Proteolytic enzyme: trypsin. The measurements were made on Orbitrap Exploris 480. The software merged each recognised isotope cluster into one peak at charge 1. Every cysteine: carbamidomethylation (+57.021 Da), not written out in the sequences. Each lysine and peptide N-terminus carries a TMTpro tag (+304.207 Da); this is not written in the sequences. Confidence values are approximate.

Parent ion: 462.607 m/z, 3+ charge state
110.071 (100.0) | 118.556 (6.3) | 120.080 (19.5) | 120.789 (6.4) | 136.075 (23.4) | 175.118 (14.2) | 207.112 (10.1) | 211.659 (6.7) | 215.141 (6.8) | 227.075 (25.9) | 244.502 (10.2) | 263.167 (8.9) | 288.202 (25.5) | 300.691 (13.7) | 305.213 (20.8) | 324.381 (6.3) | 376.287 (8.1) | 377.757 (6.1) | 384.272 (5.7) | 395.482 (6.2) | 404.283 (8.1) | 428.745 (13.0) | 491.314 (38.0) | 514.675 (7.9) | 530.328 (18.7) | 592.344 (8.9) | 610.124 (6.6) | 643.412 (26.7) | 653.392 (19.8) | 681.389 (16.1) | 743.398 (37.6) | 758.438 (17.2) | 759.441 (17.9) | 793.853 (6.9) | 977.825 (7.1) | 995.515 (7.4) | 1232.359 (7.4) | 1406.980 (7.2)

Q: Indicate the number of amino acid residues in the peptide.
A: The peptide has 9 residues.

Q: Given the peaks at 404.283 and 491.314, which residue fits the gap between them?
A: The spacing comes out at 87.031. That corresponds to serine (S), residue mass 87.032.

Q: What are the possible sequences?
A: VSHDLLELR, almost certain, 99%

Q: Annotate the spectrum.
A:
110.07 immonium H
491.31 b2
743.40 b4
643.41 y5
288.20 y2
305.21 tag ion
530.33 y4
758.44 y6
175.12 y1
428.75 b5(2+)
376.29 a1
404.28 b1

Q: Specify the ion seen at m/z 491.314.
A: m/z 491.314 is due to b2, that is, the first 2 residues (VS), charge 1+.

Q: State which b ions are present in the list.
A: b1, b2, b4 and b5.

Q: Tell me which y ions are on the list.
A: y1, y2, y4, y5 and y6.